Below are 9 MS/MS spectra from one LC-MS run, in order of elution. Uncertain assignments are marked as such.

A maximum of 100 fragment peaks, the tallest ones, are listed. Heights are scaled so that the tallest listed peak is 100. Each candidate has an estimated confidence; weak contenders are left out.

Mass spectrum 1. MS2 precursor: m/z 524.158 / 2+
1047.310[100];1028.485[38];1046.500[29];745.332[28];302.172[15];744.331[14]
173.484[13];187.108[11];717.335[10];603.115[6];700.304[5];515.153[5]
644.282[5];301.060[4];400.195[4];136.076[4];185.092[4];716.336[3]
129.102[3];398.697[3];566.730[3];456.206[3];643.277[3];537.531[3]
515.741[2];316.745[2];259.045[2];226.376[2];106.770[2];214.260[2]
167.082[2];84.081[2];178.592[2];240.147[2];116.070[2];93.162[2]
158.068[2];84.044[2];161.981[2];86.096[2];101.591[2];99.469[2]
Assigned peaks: no ion series assigned
ID: unknown
Observed mass: 1046.301 Da

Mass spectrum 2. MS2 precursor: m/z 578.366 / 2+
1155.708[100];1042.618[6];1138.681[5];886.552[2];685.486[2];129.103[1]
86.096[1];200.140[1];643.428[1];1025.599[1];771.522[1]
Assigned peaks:
86.096  imm(L/I)
129.103  a2
643.428  y5
771.522  y6
886.552  y7
ID: GVIDKKLRNL
Estimated confidence: 90%
Modifications: none | Chemical formula: C51H94N16O14 | Monoisotopic mass: 1154.7135 Da | Cleavages seen: 3 of 9 | Organism: Homo sapiens | Observed mass: 1154.717 Da

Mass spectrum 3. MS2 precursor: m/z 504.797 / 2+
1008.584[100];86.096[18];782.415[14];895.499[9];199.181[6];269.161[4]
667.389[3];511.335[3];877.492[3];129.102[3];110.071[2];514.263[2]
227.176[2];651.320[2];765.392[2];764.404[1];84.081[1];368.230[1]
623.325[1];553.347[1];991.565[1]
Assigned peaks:
84.081  imm(K-NH3)
86.096  imm(L/I)
110.071  imm(H)
199.181  a2
227.176  b2
269.161  y2
368.230  y3
553.347  y5
667.389  y6
764.404  y7-H2O
765.392  y7-NH3
782.415  y7
877.492  b8
895.499  y8
1008.584  p
ID: ILDNGKVHL
Estimated confidence: 99%
Modifications: none | Chemical formula: C45H77N13O13 | Monoisotopic mass: 1007.5764 Da | Cleavages seen: 7 of 8 | Organism: Homo sapiens | Observed mass: 1007.579 Da

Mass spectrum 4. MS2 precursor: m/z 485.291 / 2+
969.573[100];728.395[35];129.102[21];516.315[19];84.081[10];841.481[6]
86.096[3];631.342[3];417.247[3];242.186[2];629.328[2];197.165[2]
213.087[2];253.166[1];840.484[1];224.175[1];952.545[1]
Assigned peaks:
84.081  imm(K-NH3)
86.096  imm(L/I)
224.175  b2-H2O
242.186  b2
516.315  y4
631.342  y5
728.395  y6
841.481  y7
969.573  p
ID: KLPDIREV
Estimated confidence: 95%
Modifications: none | Chemical formula: C43H76N12O13 | Monoisotopic mass: 968.5655 Da | Cleavages seen: 4 of 7 | Organism: Homo sapiens | Observed mass: 968.567 Da

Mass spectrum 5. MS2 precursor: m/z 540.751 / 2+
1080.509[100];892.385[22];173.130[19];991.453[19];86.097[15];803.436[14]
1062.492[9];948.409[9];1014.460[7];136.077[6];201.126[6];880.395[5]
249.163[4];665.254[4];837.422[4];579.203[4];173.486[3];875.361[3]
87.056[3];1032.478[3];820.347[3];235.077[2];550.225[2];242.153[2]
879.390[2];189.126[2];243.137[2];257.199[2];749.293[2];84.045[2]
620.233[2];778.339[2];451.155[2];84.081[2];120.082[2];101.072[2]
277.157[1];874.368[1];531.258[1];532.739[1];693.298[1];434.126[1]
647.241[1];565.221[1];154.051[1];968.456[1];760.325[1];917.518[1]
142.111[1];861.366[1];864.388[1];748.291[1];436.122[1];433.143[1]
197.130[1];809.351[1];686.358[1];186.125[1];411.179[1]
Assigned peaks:
84.045  imm(E-H2O)
86.097  imm(L/I)
87.056  imm(N)
189.126  y2
235.077  b2
433.143  b4-H2O
451.155  b4
550.225  b5
647.241  b6-H2O
665.254  b6
760.325  b7-H2O
778.339  b7
864.388  a8
874.368  b8-H2O
875.361  b8-NH3
892.385  b8
991.453  b9
1080.509  p
ID: SM(ox)SEVDLNVA
Estimated confidence: 98%
Modifications: oxidation on M2 | Chemical formula: C43H73N11O19S | Monoisotopic mass: 1079.4805 Da | Cleavages seen: 7 of 9 | Organism: Homo sapiens | Observed mass: 1079.487 Da

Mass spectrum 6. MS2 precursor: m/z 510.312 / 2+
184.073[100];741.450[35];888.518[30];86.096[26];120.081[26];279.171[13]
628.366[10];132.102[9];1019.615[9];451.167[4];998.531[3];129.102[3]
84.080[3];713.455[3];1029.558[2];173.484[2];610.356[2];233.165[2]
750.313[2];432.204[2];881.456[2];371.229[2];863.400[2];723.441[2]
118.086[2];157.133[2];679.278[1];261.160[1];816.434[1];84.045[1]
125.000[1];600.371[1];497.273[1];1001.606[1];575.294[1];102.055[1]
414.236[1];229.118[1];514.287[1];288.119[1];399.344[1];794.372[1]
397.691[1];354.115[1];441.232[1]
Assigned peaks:
84.080  imm(K-NH3)
86.096  imm(L/I)
120.081  imm(F)
132.102  y1
261.160  y2-H2O
279.171  y2
288.119  int. ADT
371.229  b7^2
414.236  b4
497.273  b5-H2O
600.371  a6
610.356  b6-H2O
628.366  b6
713.455  a7
723.441  b7-H2O
741.450  b7
888.518  b8
1019.615  p
ID: KVADTILFL
Estimated confidence: 85%
Alternative assignments: other [15%]
Modifications: none | Chemical formula: C49H82N10O13 | Monoisotopic mass: 1018.6063 Da | Cleavages seen: 4 of 8 | Observed mass: 1018.609 Da

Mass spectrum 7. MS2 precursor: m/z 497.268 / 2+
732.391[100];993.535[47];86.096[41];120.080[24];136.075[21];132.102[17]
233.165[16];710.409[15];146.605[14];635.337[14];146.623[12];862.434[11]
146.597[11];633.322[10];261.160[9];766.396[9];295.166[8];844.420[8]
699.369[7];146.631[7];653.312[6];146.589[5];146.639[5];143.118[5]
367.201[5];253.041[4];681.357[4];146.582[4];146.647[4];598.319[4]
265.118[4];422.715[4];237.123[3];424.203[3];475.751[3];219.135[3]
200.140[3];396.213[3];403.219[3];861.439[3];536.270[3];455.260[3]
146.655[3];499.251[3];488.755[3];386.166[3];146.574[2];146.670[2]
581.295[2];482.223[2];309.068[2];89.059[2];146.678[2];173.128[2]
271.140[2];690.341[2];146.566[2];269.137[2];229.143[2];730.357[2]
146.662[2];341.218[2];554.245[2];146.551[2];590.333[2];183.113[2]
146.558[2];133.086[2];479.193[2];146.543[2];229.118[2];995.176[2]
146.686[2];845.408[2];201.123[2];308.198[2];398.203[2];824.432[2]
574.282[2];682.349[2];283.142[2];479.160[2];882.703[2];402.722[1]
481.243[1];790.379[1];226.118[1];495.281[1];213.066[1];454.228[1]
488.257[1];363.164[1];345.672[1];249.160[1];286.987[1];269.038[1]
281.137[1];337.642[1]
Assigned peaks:
86.096  imm(L/I)
132.102  y1
136.075  imm(Y)
271.140  b3
295.166  y2
386.166  b4
396.213  y3
481.243  b5-H2O
482.223  b5-NH3
488.257  p-H2O^2
488.755  p-NH3^2
495.281  y4
499.251  b5
581.295  b6-NH3
598.319  b6
681.357  b7-H2O
699.369  b7
844.420  b8-H2O
845.408  b8-NH3
862.434  b8
ID: NGVDLVTYI
Estimated confidence: 95%
Modifications: none | Chemical formula: C45H72N10O15 | Monoisotopic mass: 992.5179 Da | Cleavages seen: 6 of 8 | Organism: Homo sapiens | Observed mass: 992.521 Da

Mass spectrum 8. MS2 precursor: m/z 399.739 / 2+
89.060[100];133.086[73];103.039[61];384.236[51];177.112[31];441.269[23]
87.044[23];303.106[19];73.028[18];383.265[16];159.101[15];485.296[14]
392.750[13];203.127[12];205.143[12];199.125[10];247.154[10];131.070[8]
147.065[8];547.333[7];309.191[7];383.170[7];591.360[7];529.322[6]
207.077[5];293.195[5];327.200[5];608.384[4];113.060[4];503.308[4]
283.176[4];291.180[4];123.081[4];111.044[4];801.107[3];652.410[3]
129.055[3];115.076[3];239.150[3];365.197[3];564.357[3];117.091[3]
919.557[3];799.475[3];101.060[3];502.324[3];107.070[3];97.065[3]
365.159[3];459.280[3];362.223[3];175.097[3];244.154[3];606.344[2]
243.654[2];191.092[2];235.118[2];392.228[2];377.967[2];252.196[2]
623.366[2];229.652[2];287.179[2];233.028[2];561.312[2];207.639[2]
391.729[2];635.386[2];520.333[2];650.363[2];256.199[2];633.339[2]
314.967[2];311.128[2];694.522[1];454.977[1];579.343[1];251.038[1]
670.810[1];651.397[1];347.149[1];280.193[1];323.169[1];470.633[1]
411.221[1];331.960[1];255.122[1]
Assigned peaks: no ion series assigned
ID: no peptide assigned
Observed mass: 797.463 Da

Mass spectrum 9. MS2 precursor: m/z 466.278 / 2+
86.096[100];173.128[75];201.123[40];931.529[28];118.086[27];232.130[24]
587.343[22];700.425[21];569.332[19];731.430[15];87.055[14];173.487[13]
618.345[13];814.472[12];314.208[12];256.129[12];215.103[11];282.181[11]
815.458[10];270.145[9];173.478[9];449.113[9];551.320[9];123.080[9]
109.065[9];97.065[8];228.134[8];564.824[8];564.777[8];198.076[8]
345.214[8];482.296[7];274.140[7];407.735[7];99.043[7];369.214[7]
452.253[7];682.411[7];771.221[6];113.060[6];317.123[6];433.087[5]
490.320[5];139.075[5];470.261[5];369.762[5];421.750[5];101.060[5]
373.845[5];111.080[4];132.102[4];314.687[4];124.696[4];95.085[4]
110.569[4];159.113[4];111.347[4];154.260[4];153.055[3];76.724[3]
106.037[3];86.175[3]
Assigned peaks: no ion series assigned
ID: none found
Observed mass: 930.541 Da

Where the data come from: Organism: Homo sapiens. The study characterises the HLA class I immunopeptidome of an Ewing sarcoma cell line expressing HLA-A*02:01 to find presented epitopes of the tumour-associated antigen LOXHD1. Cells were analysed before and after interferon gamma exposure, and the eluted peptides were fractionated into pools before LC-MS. Sample details: run type: fraction series; strain: SK-N-MC expressing HLA-A*02:01; material: cells; health: Ewing sarcoma; treatment: untreated; extract: HLA class I peptides (bb7.2 immunoprecipitation); fraction: 8. The peptides under study were measured in the absence of a protease digestion step. Measured on Orbitrap Fusion.